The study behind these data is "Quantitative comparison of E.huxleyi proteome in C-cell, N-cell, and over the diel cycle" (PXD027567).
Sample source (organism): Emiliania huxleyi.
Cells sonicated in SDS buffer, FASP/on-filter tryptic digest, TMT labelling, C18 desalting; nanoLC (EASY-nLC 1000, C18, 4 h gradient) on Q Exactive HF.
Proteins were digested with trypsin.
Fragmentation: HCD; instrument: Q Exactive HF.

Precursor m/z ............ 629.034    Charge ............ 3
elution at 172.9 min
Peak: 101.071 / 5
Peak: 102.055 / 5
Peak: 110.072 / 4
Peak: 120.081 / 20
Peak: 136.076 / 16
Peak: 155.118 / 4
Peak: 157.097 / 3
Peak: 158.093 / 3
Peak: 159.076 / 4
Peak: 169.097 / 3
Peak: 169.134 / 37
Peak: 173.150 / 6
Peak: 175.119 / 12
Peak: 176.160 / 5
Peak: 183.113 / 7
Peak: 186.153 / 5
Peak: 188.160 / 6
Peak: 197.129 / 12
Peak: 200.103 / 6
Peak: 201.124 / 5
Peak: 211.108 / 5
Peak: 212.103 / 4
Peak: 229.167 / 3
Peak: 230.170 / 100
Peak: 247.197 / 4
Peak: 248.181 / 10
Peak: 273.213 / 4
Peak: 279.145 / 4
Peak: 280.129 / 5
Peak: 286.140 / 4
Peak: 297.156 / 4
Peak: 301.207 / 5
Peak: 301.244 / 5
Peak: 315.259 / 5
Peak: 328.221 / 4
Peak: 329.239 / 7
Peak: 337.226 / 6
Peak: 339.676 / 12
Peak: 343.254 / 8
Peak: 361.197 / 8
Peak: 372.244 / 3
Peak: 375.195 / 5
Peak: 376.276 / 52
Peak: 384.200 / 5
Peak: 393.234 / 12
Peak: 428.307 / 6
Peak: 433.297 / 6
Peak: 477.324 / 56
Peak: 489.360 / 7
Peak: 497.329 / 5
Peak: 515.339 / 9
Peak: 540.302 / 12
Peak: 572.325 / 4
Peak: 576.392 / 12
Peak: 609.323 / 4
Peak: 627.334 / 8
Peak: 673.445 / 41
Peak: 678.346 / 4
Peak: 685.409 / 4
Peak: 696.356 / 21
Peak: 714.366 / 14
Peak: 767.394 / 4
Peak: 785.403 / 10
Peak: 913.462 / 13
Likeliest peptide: (tmt)-YFSSAQVSLPVTK(tmt) - 99%
Modified residues: a TMT 6/10/11-plex tag on the N-terminus and a TMT 6/10/11-plex tag on K13
Explained intensity: 70%
Backbone bonds with an ion: 10 of 12
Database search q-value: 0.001
Protein: Uncharacterized protein (EMIHUDRAFT_219303, R1DC58)
Location: 405-417
Peak assignments: 101.071 is Imm-Q, 120.081 is Imm-F, 136.076 is Imm-Y, 159.076 is int SA, 169.134 is int PV-CO, 183.113 is int SL-H2O, 197.129 is int PV, 200.103 is int AQ, 201.124 is int SL, 230.170 is tag ion, 328.221 is y4-H2O^2, 337.226 is y4^2, 376.276 is y1, 393.234 is b1, 477.324 is y2, 540.302 is b2, 576.392 is y3, 609.323 is b3-H2O, 627.334 is b3, 673.445 is y4, 696.356 is b4-H2O, 714.366 is b4, 767.394 is b5-H2O, 785.403 is b5, 913.462 is b6